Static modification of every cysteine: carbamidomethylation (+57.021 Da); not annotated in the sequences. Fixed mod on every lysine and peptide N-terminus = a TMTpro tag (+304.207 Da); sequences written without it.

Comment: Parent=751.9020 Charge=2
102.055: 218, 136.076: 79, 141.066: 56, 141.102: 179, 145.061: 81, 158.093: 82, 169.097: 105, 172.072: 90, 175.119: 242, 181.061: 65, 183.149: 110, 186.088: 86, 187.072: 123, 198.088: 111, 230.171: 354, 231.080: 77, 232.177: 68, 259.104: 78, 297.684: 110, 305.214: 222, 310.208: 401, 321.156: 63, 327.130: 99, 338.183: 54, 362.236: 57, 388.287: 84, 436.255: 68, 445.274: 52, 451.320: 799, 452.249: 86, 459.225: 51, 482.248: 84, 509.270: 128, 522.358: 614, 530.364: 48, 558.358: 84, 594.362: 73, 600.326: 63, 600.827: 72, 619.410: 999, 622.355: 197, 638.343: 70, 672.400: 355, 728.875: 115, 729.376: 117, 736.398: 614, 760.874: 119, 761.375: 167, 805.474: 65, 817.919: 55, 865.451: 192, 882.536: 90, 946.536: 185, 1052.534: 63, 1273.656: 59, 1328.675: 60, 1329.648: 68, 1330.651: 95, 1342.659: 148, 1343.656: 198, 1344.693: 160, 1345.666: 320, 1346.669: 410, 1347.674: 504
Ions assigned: 175.119 y1 +R | 338.183 y2 +Y | 865.451 y8 | 362.236 b1 +G | 638.343 b3 +FE | 1052.534 b8 | 1328.675 b10 +LY | 158.093 y1-NH3 | 321.156 y2-NH3 | 102.055 immonium E | 136.076 immonium Y | 305.214 whole tag
Candidates, best first:
1) GFEGGQTALYR (fairly confident)
Modified residues: only the fixed ones; Calculated monoisotopic mass: 1501.7850 Da; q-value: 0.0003; From protein: Large ribosomal subunit protein uL15c (RPL15, P25873); Protein positions: 129-139; Organism: Arabidopsis thaliana

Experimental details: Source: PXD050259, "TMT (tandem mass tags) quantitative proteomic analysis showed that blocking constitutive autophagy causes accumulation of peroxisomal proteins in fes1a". This one is from Arabidopsis thaliana. Sample conditions: material: seedlings; medium: MS solid medium. The protein sample was treated with trypsin for digestion. The mass spectrometer used was Q Exactive HF, with HCD as the fragmentation method.